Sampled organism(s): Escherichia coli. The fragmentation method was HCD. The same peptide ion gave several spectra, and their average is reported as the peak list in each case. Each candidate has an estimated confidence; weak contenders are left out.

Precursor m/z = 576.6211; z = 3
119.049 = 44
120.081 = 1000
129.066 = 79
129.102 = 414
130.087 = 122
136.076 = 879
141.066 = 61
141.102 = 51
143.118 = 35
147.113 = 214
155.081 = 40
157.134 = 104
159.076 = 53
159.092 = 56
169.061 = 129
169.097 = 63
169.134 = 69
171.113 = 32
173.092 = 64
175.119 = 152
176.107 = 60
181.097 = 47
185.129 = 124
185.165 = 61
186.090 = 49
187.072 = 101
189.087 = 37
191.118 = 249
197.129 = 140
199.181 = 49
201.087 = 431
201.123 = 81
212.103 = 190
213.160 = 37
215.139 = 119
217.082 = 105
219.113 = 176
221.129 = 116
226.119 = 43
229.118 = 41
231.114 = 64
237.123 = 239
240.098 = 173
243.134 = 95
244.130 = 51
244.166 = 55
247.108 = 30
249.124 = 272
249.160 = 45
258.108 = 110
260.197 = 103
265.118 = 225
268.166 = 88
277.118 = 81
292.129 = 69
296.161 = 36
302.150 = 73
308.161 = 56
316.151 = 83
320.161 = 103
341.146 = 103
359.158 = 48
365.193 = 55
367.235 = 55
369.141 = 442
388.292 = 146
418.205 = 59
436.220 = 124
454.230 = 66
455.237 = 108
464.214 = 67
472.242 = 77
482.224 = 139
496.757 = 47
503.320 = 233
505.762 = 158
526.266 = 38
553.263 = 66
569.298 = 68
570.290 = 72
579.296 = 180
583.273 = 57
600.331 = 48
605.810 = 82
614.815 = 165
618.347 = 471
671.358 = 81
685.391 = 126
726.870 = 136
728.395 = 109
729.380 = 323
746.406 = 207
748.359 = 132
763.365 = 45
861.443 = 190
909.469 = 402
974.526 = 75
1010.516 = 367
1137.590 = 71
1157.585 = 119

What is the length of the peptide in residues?
The peptide is 15 residues long.

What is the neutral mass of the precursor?
Evaluating 3 × (m/z − 1.00728) gives 1726.841 Da.

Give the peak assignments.
- imm F, 120.08
- internal-GA, 129.07
- y(1)-H2O, 129.10
- y(1)-NH3, 130.09
- imm Y, 136.08
- y(1), 147.11
- internal-LA-CO, 157.13
- a(2), 159.08
- b(2)-H2O, 169.06
- internal-AE-CO, 173.09
- internal-LA, 185.13
- b(2), 187.07
- internal-AF-CO, 191.12
- internal-AE, 201.09
- internal-EL-CO, 215.14
- internal-AF, 219.11
- internal-FT-CO, 221.13
- internal-FT-H2O, 231.11
- internal-TY-CO, 237.12
- b(3)-H2O, 240.10
- internal-EL, 243.13
- internal-DK, 244.13
- internal-TY-H2O, 247.11
- internal-FT, 249.12
- b(3), 258.11
- y(2), 260.20
- internal-TY, 265.12
- internal-YQ, 292.13
- internal-AFT-H2O, 302.15
- internal-AFT, 320.16
- internal-N[Deamidated]DK, 359.16
- y(6)-NH3++, 365.19
- b(4)-H2O, 369.14
- y(3), 388.29
- y(7)++, 455.24
- internal-N[Deamidated]DKL, 472.24
- b(5)-H2O, 482.22
- y(8)-H2O++, 496.76
- y(4), 503.32
- y(8)++, 505.76
- b(6)-H2O, 553.26
- y(9)-H2O++, 570.29
- y(9)++, 579.30
- y(5)-H2O, 600.33
- y(10)-H2O++, 605.81
- y(10)++, 614.82
- y(5), 618.35
- y(11)++, 671.36
- y(12)-H2O++, 726.87
- y(6)-H2O, 728.40
- y(6)-NH3, 729.38
- y(6), 746.41
- y(7), 909.47
- y(8), 1010.52
- y(9), 1157.59

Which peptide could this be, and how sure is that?
EGAELAFTYQN[Deamidated]DKLK
Certainty: 99%

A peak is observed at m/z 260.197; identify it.
The ion y(2) accounts for m/z 260.197: the last 2 residues (LK), charge 1+.

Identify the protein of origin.
Enoyl-[acyl-carrier-protein] reductase [NADH] FabI (fabI, P0AEK4), residues 31 to 45.